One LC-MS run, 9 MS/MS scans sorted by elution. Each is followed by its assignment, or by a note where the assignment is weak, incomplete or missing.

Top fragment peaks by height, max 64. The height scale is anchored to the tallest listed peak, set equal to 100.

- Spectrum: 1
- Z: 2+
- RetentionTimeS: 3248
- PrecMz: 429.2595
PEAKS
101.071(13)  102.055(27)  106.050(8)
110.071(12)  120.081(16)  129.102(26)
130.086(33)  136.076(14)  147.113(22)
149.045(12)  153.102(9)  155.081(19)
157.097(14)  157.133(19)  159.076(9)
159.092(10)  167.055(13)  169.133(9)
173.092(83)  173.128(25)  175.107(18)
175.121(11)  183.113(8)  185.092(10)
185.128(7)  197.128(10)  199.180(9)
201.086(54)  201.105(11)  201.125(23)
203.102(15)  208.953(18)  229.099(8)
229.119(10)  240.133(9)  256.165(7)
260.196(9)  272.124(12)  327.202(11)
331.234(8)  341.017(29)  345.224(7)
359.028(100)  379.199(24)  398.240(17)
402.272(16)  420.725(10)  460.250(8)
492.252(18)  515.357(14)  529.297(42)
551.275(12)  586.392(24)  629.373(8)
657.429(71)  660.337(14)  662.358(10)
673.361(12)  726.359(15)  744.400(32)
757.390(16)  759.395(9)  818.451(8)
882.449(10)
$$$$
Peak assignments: y1 +K 147.113, y2 +I 260.196, y3 +A 331.234, y4 +A 402.272, y5 +L 515.357, y6 +A 586.392, y7 +A 657.429, b2 +AE 201.086, b3 +A 272.124, y1-H2O 129.102, y1-NH3 130.086, a2 173.092, AAL internal 256.165, AALA internal 327.202, imm E 102.055
Suggested sequence: AEAALAAIK, 98%

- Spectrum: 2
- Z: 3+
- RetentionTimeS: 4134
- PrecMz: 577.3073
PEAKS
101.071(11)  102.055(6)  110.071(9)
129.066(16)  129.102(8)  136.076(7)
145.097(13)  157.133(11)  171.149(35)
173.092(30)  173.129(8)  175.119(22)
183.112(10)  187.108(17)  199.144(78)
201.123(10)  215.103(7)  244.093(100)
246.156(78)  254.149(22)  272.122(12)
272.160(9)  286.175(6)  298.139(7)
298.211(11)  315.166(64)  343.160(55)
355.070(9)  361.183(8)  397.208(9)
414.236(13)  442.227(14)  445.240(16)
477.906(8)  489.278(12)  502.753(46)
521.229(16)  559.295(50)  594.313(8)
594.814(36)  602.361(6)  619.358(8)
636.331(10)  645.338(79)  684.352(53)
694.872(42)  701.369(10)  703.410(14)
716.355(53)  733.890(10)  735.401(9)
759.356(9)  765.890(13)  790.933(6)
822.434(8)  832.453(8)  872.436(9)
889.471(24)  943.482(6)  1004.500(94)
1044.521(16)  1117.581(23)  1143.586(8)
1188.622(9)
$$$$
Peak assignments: y1 +R 175.119, y2 +A 246.156, y3 +D 361.183, y4 +K 489.278, y5 +I 602.361, y6 +T 703.410, y7 +E 832.453, y8 +G 889.471, y8²⁺ 445.240, b2 +AG 129.066, b3 +D 244.093, b4 +V 343.160, b5 +V 442.227, y12-NH3²⁺ 636.331, y14-NH3²⁺ 735.401, a2 101.071, a4 315.166, a5 414.236, VTA-H2O internal 254.149, GDV internal 272.122, VTA internal 272.160, TAL internal 286.175, imm E 102.055
Suggested sequence: AGDVVTALNGETIKDAR, 99%

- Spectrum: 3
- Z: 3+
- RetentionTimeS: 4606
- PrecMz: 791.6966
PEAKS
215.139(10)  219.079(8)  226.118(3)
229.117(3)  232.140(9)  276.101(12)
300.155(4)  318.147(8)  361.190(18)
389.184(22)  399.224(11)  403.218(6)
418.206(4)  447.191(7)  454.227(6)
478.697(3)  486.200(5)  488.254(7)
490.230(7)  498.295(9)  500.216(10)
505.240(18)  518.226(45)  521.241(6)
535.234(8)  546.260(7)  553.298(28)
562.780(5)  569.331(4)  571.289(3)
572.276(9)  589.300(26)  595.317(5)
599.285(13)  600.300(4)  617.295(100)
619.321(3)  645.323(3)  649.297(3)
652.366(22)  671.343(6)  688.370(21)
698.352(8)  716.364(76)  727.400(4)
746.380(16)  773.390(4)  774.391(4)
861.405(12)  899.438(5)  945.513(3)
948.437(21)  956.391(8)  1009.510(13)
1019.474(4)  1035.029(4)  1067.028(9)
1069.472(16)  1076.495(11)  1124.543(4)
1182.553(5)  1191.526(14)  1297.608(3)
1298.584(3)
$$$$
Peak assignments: y2 +GR 232.140, y4 +AD 418.206, y5 +S 505.240, y8 +GAL 746.380, y9 +D 861.405, y10 +S 948.437, y11 +A 1019.474, y12 +G 1076.495, y13 +D 1191.526, b9 956.391, b9²⁺ 478.697, b10 +I 1069.472, b10²⁺ 535.234, b11 +I 1182.553, b12²⁺ +D 649.297, y7-H2O 671.343, IIDG internal 399.224
Suggested sequence: GPDC(cam)DRPSAIIDGASDGALSADGR, 90%

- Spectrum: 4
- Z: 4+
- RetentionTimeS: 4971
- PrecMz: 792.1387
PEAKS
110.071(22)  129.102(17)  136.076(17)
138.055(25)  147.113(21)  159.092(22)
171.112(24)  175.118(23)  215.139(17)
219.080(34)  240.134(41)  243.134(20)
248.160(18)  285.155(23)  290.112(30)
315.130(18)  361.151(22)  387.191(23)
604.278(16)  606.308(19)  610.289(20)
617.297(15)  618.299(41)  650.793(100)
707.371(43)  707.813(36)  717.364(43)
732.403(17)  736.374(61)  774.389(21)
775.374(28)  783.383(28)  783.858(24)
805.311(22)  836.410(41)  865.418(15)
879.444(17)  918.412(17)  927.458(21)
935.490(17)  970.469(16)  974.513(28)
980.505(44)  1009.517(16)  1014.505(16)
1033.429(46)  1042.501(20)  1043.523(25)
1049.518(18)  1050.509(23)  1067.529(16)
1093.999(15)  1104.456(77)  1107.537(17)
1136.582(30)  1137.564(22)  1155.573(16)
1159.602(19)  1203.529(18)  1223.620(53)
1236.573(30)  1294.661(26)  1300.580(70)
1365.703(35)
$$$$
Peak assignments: y1 +K 147.113, y2 +T 248.160, y6 707.371, y7 +E 836.410, y8 +V 935.490, y9 +D 1050.509, y11 +GE 1236.573, y14²⁺ +GC(cam)L 783.858, b4 387.191, y1-H2O 129.102, b3-H2O 240.134, b20-H2O²⁺ 1049.518, imm H 110.071, imm W 159.092
Suggested sequence: GSLEVIHRPSGSELHGC(cam)LGEDVETATWTK, 90%
Likely also present: YSLLELEPPEHTR, 2+, precursor 792.40. Ions: y1 175.118, b5 606.308, y6 736.374, y7 865.418, y9 1107.537

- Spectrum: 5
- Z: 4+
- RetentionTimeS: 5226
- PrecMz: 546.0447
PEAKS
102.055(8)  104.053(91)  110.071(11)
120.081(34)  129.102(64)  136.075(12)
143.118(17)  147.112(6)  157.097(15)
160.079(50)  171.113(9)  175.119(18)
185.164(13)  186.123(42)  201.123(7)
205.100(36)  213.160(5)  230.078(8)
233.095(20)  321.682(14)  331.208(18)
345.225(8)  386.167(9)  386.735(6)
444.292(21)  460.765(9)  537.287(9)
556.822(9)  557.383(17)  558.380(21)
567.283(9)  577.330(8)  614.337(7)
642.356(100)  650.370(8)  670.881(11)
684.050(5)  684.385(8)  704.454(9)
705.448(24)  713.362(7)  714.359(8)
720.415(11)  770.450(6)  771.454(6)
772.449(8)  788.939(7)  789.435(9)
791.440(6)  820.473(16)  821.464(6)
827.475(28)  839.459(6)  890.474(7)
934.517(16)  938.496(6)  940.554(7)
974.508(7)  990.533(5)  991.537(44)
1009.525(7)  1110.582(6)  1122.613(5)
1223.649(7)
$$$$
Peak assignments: y1 +R 175.119, y3 +GL 345.225, y6 +PAE 642.356, y6²⁺ 321.682, y7 +K 770.450, y8 +G 827.475, y9 +L 940.554, y11²⁺ +TA 556.822, y12²⁺ +D 614.337, y13²⁺ +L 670.881, y14²⁺ +V 720.415, y15²⁺ +H 788.939, y16²⁺ +T 839.459, y19³⁺ +GLT 650.370, y20³⁺ +T 684.050, b2 +MT 233.095, b19-H2O²⁺ 938.496, a2 205.100, imm E 102.055, imm M 104.053, imm H 110.071, y20³⁺ isotope 684.385, y15²⁺ isotope 789.435
Suggested sequence: MTGLTTHVLDTALGKPAEGLR, 99%

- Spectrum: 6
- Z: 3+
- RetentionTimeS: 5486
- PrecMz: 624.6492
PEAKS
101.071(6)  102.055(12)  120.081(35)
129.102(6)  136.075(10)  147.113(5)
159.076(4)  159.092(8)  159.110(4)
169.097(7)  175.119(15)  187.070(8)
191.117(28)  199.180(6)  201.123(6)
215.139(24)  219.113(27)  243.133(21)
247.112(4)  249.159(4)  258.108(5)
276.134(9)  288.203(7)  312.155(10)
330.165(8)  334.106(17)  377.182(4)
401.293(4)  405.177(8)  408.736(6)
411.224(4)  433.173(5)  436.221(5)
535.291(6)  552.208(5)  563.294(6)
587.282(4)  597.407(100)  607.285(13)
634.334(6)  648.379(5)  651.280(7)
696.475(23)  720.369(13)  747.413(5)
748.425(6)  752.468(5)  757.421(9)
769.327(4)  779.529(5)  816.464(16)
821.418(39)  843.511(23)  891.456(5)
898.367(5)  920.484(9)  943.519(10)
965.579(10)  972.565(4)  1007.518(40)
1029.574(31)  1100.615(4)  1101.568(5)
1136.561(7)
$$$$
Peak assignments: y1 +K 147.113, y4 +AAM(ox) 436.221, y5 +V 535.291, y6 +L 648.379, y8 +PA 816.464, y8²⁺ 408.736, y1-H2O 129.102, y8-CH4SO 752.468, a2 101.071, imm E 102.055, imm W 159.092
Suggested sequence: AGWVENAAQEPALVAAM(ox)K, 90%
Likely also present: FAGEM(ox)VPVIIR, 2+, precursor 624.34. Ions: y1 175.119, b2 219.113, b3 276.134, y2 288.203, b4 405.177, b5 552.208, y5 597.407, b6 651.280, y6 696.475, y7 843.511, y9 1029.574, y10 1100.615

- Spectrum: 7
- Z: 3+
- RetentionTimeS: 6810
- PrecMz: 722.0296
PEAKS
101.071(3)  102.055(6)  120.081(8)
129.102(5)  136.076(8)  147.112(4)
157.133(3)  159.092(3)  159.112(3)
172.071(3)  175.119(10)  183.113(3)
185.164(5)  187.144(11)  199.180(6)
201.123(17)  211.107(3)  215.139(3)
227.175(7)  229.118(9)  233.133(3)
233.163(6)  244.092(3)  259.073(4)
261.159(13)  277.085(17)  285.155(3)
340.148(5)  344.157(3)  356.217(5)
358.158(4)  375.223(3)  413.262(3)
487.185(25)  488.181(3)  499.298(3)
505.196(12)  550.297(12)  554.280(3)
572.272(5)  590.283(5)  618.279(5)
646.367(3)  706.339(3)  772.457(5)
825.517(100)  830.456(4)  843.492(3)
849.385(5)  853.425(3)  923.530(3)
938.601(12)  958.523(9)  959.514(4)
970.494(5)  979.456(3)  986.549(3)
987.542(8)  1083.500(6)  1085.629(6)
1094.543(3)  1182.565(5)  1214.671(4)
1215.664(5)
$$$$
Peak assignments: y1 +K 147.112, y3 +VE 375.223, y7 772.457, y8 +A 843.492, y9 +D 958.523, b2 +NG 172.071, b3 +L 285.155, y1-H2O 129.102, imm E 102.055, imm Y 136.076
Suggested sequence: NGLTYSDAGVDIDAGNLLVEK, 90%
Likely also present: EVEM(ox)IPLEIVVR, 2+, precursor 721.90. Ions: y1 175.119, b2 229.118, b3 358.158, b4 505.196, b5 618.279, y7 825.517, y8 938.601, y9 1085.629, y10 1214.671

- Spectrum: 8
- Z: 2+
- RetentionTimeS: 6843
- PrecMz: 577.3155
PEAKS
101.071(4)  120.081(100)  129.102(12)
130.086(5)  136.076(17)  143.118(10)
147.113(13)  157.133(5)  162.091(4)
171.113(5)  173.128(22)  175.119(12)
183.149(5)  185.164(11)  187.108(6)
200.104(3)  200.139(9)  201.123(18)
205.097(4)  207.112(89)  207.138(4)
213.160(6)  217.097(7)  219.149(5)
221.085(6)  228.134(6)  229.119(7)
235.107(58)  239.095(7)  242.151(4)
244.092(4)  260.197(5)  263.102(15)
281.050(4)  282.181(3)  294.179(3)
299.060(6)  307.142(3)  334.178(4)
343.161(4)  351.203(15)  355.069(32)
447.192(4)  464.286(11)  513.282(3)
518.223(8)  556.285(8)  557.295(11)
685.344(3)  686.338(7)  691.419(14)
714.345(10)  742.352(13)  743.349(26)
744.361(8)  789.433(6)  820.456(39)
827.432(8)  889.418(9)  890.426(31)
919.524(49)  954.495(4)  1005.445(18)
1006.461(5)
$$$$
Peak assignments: y1 +K 147.113, y2 +F 294.179, y3 +G 351.203, y4 +L 464.286, y6 +NI 691.419, y7 +E 820.456, y8 +V 919.524, b2 +SF 235.107, b3 +V 334.178, y1-H2O 129.102, y1-NH3 130.086, b2-H2O 217.097, a2 207.112, LG-CO internal 143.118, LG internal 171.113, NI-CO internal 200.139, VE-CO internal 201.123, GF internal 205.097, NI internal 228.134, VE internal 229.119, EN internal 244.092, VEN internal 343.161, imm F 120.081
Suggested sequence: SFVENILGFK, 99%

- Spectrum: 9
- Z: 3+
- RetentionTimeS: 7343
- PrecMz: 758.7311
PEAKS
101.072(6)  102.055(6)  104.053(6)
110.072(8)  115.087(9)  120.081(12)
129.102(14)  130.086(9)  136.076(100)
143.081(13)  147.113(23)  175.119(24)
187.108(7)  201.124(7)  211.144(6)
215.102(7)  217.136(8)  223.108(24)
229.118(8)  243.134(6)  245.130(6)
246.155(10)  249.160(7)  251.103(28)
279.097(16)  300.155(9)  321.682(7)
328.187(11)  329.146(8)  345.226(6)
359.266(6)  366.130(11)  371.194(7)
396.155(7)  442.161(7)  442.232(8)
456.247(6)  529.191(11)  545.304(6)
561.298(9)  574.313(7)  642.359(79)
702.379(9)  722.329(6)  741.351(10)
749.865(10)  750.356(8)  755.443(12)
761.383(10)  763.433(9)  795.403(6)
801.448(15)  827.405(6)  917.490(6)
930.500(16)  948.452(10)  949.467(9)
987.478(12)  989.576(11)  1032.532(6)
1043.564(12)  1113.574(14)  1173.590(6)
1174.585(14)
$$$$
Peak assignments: y1 +K 147.113, y6 702.379, y7 +V 801.448, y9 +LE 1043.564, b6 761.383, b8 +PE 987.478, y1-H2O 129.102, y1-NH3 130.086, a1 101.072, DAL internal 300.155, imm E 102.055, imm M 104.053, imm Y 136.076
Suggested sequence: QYLIENPEIMLEVQDALQK, 45% or QYLLENPEIMLEVQDALQK, 45%
These differ only by I and L, which have the same mass.

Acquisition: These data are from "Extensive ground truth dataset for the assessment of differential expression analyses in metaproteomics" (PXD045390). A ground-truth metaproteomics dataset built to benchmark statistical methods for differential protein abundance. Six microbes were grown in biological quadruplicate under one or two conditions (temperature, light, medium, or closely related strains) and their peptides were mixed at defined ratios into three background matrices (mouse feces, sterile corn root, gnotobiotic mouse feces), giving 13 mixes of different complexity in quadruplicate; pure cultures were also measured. Digestion: trypsin. Mass spectrometer: Orbitrap Exploris 480. Fragmentation method: HCD.